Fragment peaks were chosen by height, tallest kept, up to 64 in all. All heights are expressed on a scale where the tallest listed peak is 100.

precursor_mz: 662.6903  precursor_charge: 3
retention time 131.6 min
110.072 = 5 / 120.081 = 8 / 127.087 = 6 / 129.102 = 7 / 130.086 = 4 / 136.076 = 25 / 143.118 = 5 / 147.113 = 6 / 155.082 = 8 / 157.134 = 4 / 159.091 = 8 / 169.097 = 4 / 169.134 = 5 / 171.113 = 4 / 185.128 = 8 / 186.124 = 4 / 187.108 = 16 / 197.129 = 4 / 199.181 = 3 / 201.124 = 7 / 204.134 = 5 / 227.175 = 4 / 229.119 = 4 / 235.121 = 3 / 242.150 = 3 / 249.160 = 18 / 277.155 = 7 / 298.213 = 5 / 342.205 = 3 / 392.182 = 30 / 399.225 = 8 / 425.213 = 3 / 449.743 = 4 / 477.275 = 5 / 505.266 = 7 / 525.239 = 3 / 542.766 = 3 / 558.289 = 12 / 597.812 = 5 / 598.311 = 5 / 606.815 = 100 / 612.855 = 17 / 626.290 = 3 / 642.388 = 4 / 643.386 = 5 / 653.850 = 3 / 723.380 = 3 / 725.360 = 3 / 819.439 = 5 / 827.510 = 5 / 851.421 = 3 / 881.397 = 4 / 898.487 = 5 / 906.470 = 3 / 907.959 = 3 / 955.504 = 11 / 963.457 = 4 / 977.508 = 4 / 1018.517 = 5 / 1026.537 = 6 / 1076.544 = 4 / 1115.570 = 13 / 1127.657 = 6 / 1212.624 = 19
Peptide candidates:
1) LYDILGVPPGASDNELK[Carbamidomethyl]K [very low]
Observed mass: 1985.049 Da
Peaks accounted for: 147.113 (y1 +K), 1018.517 (y9), 1115.570 (y10 +P), 558.289 (y10++), 1212.624 (y11 +P), 606.815 (y11++), 277.155 (b2 +LY), 392.182 (b3 +D), 505.266 (b4 +I), 129.102 (y1-H2O), 130.086 (y1-NH3), 597.812 (y11-H2O++), 249.160 (a2), 477.275 (a4), 127.087 (int PG-CO), 143.118 (int LG-CO), 155.082 (int PG), 169.134 (int VP-CO), 171.113 (int LG), 197.129 (int VP), 199.181 (int IL-CO), 201.124 (int DI-CO), 227.175 (int IL), 229.119 (int DI), 342.205 (int DIL), 399.225 (int DILG), 136.076 (Y immonium), 598.311 (y11-H2O++ 13C)

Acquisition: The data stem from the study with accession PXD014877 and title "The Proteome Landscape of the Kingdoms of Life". The digesting enzyme was trypsin. Peptides were fragmented with HCD and the spectra were recorded on Q Exactive.